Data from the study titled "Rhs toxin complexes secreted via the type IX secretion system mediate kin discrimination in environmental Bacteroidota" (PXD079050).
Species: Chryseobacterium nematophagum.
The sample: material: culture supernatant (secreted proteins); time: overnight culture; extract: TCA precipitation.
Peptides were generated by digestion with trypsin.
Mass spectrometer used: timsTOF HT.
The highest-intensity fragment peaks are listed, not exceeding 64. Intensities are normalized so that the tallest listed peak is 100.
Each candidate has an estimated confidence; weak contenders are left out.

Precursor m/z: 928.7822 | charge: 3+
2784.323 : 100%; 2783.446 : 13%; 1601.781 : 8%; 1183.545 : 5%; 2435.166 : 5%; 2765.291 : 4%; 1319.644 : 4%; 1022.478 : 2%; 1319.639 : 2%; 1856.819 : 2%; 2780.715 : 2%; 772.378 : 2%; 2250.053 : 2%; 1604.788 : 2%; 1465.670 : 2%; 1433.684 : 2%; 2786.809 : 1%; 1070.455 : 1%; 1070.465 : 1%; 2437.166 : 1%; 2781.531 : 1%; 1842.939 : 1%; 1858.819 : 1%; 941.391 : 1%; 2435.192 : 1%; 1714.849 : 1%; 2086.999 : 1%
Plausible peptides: {"YWGKYEDQIPANPSISYTLHNC(+57.02)K": "90%"}
Modifications: carbamidomethylation on C22
Elemental formula: C126H182N32O38S
Error: +8.4 ppm
Intensity explained: 79%
Bonds covered: 10 of 22
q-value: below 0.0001
From protein: Diphosphomevalonate decarboxylase (D1632_07835, A0A3M7LBT9)
Location: 32-54
Species: Chryseobacterium nematophagum
Precursor neutral mass: 2783.325 Da
Order taken from the database: Y1-W2, G3-K4, E6-D7, P10-A11, P13-I15, S16-Y17, T18-K23
Ion assignments: 772.378 [y(6)]; 1022.478 [y(8)]; 1070.455 [b(8)]; 1183.545 [b(9)]; 1319.639 [y(11)]; 1433.684 [y(12)]; 1465.670 [b(12)]; 1601.781 [y(14)]; 1714.849 [y(15)]; 1842.939 [y(16)]; 2086.999 [y(18)]; 2250.053 [y(19)]; 2435.166 [y(21)]; 2784.323 [precursor]